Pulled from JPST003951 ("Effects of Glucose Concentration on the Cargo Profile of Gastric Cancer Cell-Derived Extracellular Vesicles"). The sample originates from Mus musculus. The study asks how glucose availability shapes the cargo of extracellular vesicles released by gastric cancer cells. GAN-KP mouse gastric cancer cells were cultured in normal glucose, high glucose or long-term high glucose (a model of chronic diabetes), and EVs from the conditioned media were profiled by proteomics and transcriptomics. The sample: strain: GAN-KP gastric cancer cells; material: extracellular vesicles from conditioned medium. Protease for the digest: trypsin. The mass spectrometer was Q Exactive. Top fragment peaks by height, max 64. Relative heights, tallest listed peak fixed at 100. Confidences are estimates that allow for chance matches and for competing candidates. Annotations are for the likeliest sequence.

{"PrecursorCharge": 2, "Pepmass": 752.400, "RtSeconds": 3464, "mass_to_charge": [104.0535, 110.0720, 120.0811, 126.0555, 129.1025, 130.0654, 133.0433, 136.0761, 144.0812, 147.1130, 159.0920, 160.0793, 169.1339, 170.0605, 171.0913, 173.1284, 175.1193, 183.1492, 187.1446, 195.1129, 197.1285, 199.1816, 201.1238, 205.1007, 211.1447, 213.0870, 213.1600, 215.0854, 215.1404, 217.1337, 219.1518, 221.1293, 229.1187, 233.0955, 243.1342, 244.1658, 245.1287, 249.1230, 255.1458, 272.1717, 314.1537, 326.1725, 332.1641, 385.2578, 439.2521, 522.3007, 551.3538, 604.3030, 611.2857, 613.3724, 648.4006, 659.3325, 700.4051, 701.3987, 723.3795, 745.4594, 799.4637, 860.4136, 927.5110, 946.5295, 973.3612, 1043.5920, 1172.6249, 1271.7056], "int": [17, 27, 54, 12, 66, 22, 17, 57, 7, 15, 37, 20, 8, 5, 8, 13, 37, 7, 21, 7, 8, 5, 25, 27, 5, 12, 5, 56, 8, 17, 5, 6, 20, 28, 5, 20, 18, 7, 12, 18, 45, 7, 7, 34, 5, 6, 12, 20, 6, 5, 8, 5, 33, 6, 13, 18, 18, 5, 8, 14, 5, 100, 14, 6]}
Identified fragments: 175.1193 [y_1 +R]; 272.1717 [y_2 +P]; 385.2578 [y_3 +L]; 613.3724 [y_5 +LD]; 700.4051 [y_6 +S]; 799.4637 [y_7 +V]; 946.5295 [y_8 +F]; 1043.5920 [y_9 +P]; 522.3007 [y_9²⁺]; 1172.6249 [y_10 +E]; 1271.7056 [y_11 +V]; 233.0955 [b_2 +MT]; 332.1641 [b_3 +V]; 255.1458 [y_2-NH3]; 215.0854 [b_2-H2O]; 314.1537 [b_3-H2O]; 205.1007 [a_2]; 173.1284 [internal-TV-CO]; 183.1492 [internal-LP-CO]; 201.1238 [internal-TV]; 211.1447 [internal-LP]; 217.1337 [internal-PF-CO]; 229.1187 [internal-VE]; 245.1287 [internal-PF]; 326.1725 [internal-VEP]; 104.0535 [immonium M]; 120.0811 [immonium F]
Likeliest peptide: MTVEPFVSLDLPR (prob. 99%)
Chemical formula: C68H110N16O20S; Calculated mass: 1502.7803 Da; Cleavages seen: 10 of 12; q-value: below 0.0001; Taxon: Mus musculus; Neutral mass: 1502.785 Da